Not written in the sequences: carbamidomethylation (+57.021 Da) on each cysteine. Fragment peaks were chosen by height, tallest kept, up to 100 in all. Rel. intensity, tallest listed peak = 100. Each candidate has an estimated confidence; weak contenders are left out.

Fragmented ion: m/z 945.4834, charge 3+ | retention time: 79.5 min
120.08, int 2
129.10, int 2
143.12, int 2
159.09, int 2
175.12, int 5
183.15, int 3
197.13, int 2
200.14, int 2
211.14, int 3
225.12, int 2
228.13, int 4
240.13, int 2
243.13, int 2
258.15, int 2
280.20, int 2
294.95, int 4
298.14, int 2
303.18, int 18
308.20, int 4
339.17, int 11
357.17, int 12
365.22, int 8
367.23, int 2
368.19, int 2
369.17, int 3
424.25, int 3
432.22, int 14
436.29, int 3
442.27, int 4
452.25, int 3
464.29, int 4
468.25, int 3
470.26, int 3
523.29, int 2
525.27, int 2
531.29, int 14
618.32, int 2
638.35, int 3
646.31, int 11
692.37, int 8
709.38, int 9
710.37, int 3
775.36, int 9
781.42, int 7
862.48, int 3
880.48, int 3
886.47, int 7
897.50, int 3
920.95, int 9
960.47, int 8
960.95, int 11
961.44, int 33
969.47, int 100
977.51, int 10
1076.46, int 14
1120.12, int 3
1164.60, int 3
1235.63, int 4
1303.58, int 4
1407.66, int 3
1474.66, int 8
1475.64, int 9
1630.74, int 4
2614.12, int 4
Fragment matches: [(175.12, "y1"), (303.18, "y2"), (432.22, "y3"), (531.29, "y4"), (646.31, "y5"), (775.36, "y6"), (961.44, "y7"), (1076.46, "y8"), (1303.58, "y11"), (1474.66, "y13"), (1630.74, "y15"), (920.95, "y17++"), (969.47, "y18++"), (243.13, "b2"), (357.17, "b3"), (470.26, "b4"), (897.50, "b9"), (960.47, "y18-H2O++"), (960.95, "y18-NH3++"), (225.12, "b2-H2O"), (339.17, "b3-H2O"), (452.25, "b4-H2O"), (523.29, "b5-H2O"), (709.38, "b7-H2O"), (710.37, "b7-NH3"), (781.42, "b8-NH3"), (880.48, "b9-NH3"), (442.27, "a4"), (183.15, "int(PL-CO)"), (197.13, "int(VP)"), (200.14, "int(LN-CO)"), (211.14, "int(PL)"), (228.13, "int(LN)"), (240.13, "int(ASV-H2O)"), (258.15, "int(ASV)"), (308.20, "int(PPL)"), (365.22, "int(AVPP)"), (367.23, "int(VAVP)"), (424.25, "int(PLGVG)"), (464.29, "int(PPLGV)"), (159.09, "imm. W"), (1475.64, "y13 iso1")]
Candidate: ELNIASVAVPPLGVGNGGLDWEDVEQR
Posterior probability: 99%
Mods: none | Bond coverage: 16 of 26 | Measured neutral mass: 2833.428 Da | Order taken from the database: E1-L2, A5-V9, P11-L12, G13-V14, G15-N16, G17-L19

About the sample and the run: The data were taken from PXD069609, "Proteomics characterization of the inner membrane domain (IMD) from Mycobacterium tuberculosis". Sample organism: Mycobacterium tuberculosis TBR27. Experimental condition: material: inner membrane domain fraction; medium: Middlebrook 7H9 with OADC. The peptides result from digestion with trypsin. The mass spectrometer was Q Exactive.